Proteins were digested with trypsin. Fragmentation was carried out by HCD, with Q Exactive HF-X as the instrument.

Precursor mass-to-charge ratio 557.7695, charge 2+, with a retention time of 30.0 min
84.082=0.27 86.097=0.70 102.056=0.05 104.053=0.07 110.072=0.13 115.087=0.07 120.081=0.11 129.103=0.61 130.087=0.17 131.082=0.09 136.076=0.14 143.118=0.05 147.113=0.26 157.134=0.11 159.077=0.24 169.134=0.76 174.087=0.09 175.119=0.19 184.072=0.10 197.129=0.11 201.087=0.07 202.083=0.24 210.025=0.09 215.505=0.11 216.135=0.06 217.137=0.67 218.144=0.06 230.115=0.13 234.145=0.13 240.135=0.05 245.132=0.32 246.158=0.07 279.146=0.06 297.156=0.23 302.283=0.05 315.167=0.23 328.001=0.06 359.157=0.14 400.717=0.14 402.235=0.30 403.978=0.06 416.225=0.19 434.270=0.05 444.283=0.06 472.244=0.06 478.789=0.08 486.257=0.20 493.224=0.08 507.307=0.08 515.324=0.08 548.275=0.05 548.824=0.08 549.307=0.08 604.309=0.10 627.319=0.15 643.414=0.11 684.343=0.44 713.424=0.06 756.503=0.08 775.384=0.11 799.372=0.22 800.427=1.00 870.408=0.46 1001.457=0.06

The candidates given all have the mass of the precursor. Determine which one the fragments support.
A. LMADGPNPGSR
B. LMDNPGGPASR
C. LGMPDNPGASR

A (LMADGPNPGSR).

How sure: very high
Explained peaks:
mz,ion
86.10,immonium L/I
217.14,a2
870.41,y9
684.34,y7
245.13,b2
799.37,y8
175.12,y1
416.23,y4
627.32,y6
104.05,immonium M
1001.46,y10